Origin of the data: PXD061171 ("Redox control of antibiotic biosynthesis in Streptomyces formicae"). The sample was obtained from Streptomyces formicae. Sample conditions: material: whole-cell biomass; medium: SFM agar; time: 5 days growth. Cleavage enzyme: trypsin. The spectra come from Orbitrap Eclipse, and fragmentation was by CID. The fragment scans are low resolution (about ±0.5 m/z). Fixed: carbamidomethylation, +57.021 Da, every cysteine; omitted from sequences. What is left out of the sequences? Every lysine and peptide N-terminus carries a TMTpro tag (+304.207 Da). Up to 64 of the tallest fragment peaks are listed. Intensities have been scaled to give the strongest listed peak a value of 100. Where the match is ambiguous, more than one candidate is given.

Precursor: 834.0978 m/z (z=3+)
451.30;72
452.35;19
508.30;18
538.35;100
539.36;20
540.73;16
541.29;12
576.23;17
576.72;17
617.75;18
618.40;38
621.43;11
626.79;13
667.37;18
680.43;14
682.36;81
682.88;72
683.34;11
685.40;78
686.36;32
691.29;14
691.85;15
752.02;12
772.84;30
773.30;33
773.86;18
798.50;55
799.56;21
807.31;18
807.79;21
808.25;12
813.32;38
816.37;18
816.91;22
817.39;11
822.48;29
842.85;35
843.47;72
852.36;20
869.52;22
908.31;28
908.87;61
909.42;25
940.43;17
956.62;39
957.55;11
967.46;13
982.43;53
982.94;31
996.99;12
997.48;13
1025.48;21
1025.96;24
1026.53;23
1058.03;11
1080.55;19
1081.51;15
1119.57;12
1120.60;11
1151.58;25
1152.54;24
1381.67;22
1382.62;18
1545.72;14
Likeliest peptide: EFVGDDIATEYSALM(+15.99)SK 99%
Theoretical neutral mass: 2499.2700 Da | Mass error: +0.6 ppm | Share of listed intensity explained: 55% | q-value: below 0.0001 | Measured neutral mass: 2499.272 Da
Marked peaks:
451.30;72 y1
452.35;19 y1+i
508.30;18 n/a
538.35;100 y2
539.36;20 y2+i
540.73;16 n/a
541.29;12 n/a
576.23;17 b8²⁺
576.72;17 n/a
617.75;18 n/a
618.40;38 n/a
621.43;11 n/a
626.79;13 b9²⁺
667.37;18 y3-H2O
680.43;14 b3
682.36;81 b10-H2O²⁺
682.88;72 n/a
683.34;11 n/a
685.40;78 y3
686.36;32 y3+i
691.29;14 b10²⁺
691.85;15 n/a
752.02;12 n/a
772.84;30 n/a
773.30;33 b11²⁺
773.86;18 n/a
798.50;55 y4
799.56;21 y4+i
807.31;18 n/a
807.79;21 n/a
808.25;12 n/a
813.32;38 n/a
816.37;18 n/a
816.91;22 n/a
817.39;11 n/a
822.48;29 n/a
842.85;35 b13-H2O²⁺
843.47;72 n/a
852.36;20 n/a
869.52;22 y5
908.31;28 n/a
908.87;61 b14²⁺
909.42;25 n/a
940.43;17 n/a
956.62;39 y6
957.55;11 y6+i
967.46;13 b6
982.43;53 b15²⁺
982.94;31 n/a
996.99;12 n/a
997.48;13 n/a
1025.48;21 n/a
1025.96;24 b16²⁺
1026.53;23 n/a
1058.03;11 n/a
1080.55;19 b7
1081.51;15 b7+i
1119.57;12 y7
1120.60;11 n/a
1151.58;25 b8
1152.54;24 n/a
1381.67;22 b10
1382.62;18 b10+i
1545.72;14 n/a